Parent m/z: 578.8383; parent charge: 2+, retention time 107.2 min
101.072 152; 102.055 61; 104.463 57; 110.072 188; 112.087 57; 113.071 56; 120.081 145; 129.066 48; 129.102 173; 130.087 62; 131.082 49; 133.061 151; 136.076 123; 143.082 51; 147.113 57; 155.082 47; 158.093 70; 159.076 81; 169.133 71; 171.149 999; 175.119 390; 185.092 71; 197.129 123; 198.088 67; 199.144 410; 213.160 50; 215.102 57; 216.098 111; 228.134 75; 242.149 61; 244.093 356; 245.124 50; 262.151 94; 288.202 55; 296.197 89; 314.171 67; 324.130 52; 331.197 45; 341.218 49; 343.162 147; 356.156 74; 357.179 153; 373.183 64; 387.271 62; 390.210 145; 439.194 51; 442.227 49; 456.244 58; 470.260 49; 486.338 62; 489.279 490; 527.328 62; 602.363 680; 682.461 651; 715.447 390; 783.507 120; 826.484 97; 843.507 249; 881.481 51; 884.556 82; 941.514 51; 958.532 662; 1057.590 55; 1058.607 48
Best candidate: VVDQLIVQSR 99%
Mods: none
Formula: C50H89N15O16
Theoretical neutral mass: 1155.6612 Da
Intensity explained: 67%
Protein match: Thiol:disulfide interchange protein DsbA (dsbA, Q7WDP8)
Protein's organism: Bordetella bronchiseptica
Stretches of unproven order: none
Peak annotations:
101.072  immonium Q
112.087  immonium R-NH3
158.093  y1-NH3
171.149  a2
175.119  y1
198.088  QS-H2O internal
199.144  b2
213.160  IV internal
215.102  VD internal
216.098  QS internal
228.134  VQ internal
242.149  QL internal
244.093  DQ internal
245.124  y2-NH3
262.151  y2
314.171  b3
341.218  IVQ internal
343.162  VDQ internal
357.179  DQL internal
373.183  y3-NH3
390.210  y3
442.227  b4
456.244  VDQL internal
470.260  DQLI internal
489.279  y4
602.363  y5
715.447  y6
826.484  y7-NH3
843.507  y7
941.514  y8-NH3
958.532  y8
Likely also present: ASNTTPVVVLR (2+), giving b2 159.076, y2 288.202, y3 387.271, y4 486.338, y6 682.461, y7 783.507, y8 884.556

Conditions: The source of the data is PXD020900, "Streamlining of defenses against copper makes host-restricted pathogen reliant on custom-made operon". The sample originates from Bordetella bronchiseptica. Sample details: material: cells; medium: Stainer-Scholte medium. Proteins were cut into peptides with trypsin. MS instrument: Q Exactive.